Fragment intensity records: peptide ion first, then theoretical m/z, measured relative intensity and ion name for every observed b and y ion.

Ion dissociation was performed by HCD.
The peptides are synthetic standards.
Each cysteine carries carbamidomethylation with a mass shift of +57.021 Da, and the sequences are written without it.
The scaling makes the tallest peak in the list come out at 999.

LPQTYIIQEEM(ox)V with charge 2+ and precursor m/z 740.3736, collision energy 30
118.086;49 = y1 | 211.144;79 = b2 | 265.122;999 = y2 | 339.203;114 = b3 | 394.164;150 = y3
440.250;112 = b4 | 603.314;644 = b5 | 651.265;114 = y5 | 716.398;981 = b6 | 764.349;79 = y6
829.482;481 = b7 | 957.540;282 = b8 | 1086.583;218 = b9 | 1215.626;197 = b10

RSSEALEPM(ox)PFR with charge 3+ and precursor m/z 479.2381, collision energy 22
175.119;13 = y1 | 210.124;13 = y3(2+) | 230.611;1 = b4(2+) | 244.140;4 = b2 | 266.130;21 = b5(2+)
283.641;7 = y4(2+) | 322.187;4 = y2 | 322.672;51 = b6(2+) | 331.172;3 = b3 | 332.168;999 = y5(2+)
387.193;47 = b7(2+) | 396.689;8 = y6(2+) | 419.240;177 = y3 | 435.719;12 = b8(2+) | 453.231;4 = y7(2+)
460.215;57 = b4 | 531.252;393 = b5 | 566.276;26 = y4 | 631.298;1 = b11(2+) | 644.336;348 = b6
663.328;544 = y5 | 773.379;442 = b7 | 792.371;40 = y6 | 905.455;3 = y7 | 1017.467;4 = b9

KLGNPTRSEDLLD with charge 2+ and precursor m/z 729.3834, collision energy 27
134.045;10 = y1 | 242.186;62 = b2 | 247.129;78 = y2 | 299.208;11 = b3 | 360.213;15 = y3
413.251;50 = b4 | 492.267;24 = b9(2+) | 549.781;320 = b10(2+) | 606.323;521 = b11(2+) | 662.865;999 = b12(2+)
767.452;28 = b7 | 983.527;17 = b9 | 1045.516;213 = y9 | 1098.554;71 = b10 | 1159.559;26 = y10
1211.638;70 = b11 | 1216.580;219 = y11 | 1329.664;101 = y12

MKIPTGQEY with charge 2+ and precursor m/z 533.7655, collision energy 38
182.081;999 = y1 | 260.143;563 = b2 | 311.124;81 = y2 | 314.678;9 = b6(2+) | 373.227;812 = b3
378.707;11 = b7(2+) | 439.182;26 = y3 | 470.280;25 = b4 | 496.204;133 = y4 | 571.327;55 = b5
597.251;35 = y5 | 628.349;41 = b6 | 694.304;402 = y6 | 756.407;98 = b7 | 807.388;112 = y7
885.450;47 = b8 | 935.483;53 = y8

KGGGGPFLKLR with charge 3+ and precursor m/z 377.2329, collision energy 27
175.119;107 = y1 | 179.098;1 = b5(2+) | 186.124;6 = b2 | 208.653;21 = y3(2+) | 227.624;25 = b6(2+)
243.145;1 = b3 | 265.195;50 = y4(2+) | 288.203;193 = y2 | 300.167;4 = b4 | 301.158;3 = b7(2+)
338.729;8 = y5(2+) | 357.188;231 = b5 | 387.255;176 = y6(2+) | 415.766;125 = y7(2+) | 416.298;446 = y3
444.277;130 = y8(2+) | 454.241;50 = b6 | 472.787;212 = y9(2+) | 478.290;6 = b10(2+) | 501.298;999 = y10(2+)
529.382;349 = y4 | 601.309;147 = b7 | 676.450;137 = y5 | 714.393;25 = b8 | 773.503;70 = y6
830.525;14 = y7 | 887.546;15 = y8

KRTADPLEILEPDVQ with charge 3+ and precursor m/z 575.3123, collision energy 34
147.076;999 = y1 | 246.145;160 = y2 | 285.203;11 = b2 | 286.661;17 = b5(2+) | 335.188;18 = b6(2+)
391.730;77 = b7(2+) | 456.251;379 = b8(2+) | 458.225;112 = y4 | 512.793;649 = b9(2+) | 569.335;231 = b10(2+)
572.315;417 = b5 | 633.856;507 = b11(2+) | 669.368;42 = b6 | 682.383;13 = b12(2+) | 739.896;218 = b13(2+)
782.452;77 = b7 | 789.430;51 = b14(2+) | 911.495;262 = b8 | 1024.579;200 = b9 | 1137.663;96 = b10
1266.705;199 = b11 | 1478.785;12 = b13

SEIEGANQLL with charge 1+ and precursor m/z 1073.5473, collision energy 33
132.102;128 = y1 | 217.082;999 = b2 | 245.186;56 = y2 | 330.166;568 = b3 | 373.245;46 = y3
459.209;330 = b4 | 487.287;43 = y4 | 516.230;213 = b5 | 587.267;496 = b6 | 701.310;308 = b7
829.369;501 = b8 | 942.453;57 = b9

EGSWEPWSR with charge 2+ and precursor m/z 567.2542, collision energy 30
175.119;26 = y1 | 187.071;26 = b2 | 262.151;51 = y2 | 273.145;41 = y4(2+) | 430.706;8 = y6(2+)
448.230;38 = y3 | 460.183;15 = b4 | 474.222;2 = y7(2+) | 545.283;999 = y4 | 589.225;10 = b5
674.326;239 = y5 | 860.405;103 = y6 | 947.437;44 = y7 | 1004.458;21 = y8

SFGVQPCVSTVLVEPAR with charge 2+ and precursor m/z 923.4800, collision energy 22
175.119;16 = y1 | 235.108;36 = b2 | 292.129;100 = b3 | 343.209;123 = y3 | 391.198;236 = b4
472.251;202 = y4 | 519.256;384 = b5 | 571.320;54 = y5 | 616.309;20 = b6 | 664.356;161 = y12(2+)
684.404;113 = y6 | 728.385;189 = y13(2+) | 776.340;15 = b7 | 777.919;15 = y14(2+) | 783.472;23 = y7
806.430;57 = y15(2+) | 875.408;65 = b8 | 879.964;10 = y16(2+) | 884.520;39 = y8 | 962.440;18 = b9
971.552;128 = y9 | 1063.488;14 = b10 | 1070.620;29 = y10 | 1162.556;43 = b11 | 1230.651;19 = y11
1275.640;20 = b12 | 1327.704;999 = y12 | 1374.709;64 = b13 | 1455.762;119 = y13 | 1503.751;45 = b14